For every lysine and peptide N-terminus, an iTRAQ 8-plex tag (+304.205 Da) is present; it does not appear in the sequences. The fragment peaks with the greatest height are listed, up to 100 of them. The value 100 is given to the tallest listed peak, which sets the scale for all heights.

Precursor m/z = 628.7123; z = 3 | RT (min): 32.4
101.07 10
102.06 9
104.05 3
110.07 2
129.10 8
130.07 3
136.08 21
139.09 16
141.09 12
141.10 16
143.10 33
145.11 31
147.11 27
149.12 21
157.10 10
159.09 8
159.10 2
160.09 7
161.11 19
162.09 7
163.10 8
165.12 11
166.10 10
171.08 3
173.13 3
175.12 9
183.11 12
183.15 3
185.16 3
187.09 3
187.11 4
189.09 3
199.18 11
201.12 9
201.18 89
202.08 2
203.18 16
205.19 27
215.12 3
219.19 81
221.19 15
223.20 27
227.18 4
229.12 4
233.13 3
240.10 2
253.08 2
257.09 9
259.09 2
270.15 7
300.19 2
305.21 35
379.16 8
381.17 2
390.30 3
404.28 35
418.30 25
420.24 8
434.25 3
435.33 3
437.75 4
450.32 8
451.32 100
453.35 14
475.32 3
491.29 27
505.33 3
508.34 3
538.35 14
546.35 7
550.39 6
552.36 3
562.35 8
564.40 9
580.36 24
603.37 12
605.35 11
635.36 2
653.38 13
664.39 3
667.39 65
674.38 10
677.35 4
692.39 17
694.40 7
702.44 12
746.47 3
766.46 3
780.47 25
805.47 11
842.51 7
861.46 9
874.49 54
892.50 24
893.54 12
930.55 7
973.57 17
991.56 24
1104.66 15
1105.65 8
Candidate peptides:
- VSNSLSVLLSEK, 99%
PTMs: only the fixed ones; Elemental formula: C69[13C]14H146N20[15N]2O26; Mass error: -2.0 ppm; Bonds covered: 10 of 11; Protein: Eukaryotic translation initiation factor 3 subunit J (EIF3J, A0A3Q1GG72); Position in protein: 182-193; Protein's organism: Acanthochromis polyacanthus; Stretches of unproven order: S2-N3
What each peak is: y1 at 451.32, y3 at 667.39, b6-H2O at 874.49, tag ion at 305.21, b1 at 404.28, y4 at 780.47, b7 at 991.56, b6 at 892.50, y2 at 580.36, b7-H2O at 973.57, b4 at 692.39, b8 at 1104.66, b5 at 805.47, b3 at 605.35, b4-H2O at 674.38, E immonium at 102.06, y2-H2O at 562.35, a4 at 664.39, int LSV at 300.19

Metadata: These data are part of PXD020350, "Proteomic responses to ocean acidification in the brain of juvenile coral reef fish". Species of origin: Acanthochromis polyacanthus. Sample conditions: material: whole brain; time: juvenile, 5 weeks old; extract: protein, tryptic peptides, SCX fractionated; mixed channels: control and elevated CO2 (short-term, long-term, inter-generational) for sensitive and tolerant parental phenotypes. The digest was prepared with trypsin. Instrument for these spectra: Q Exactive HF.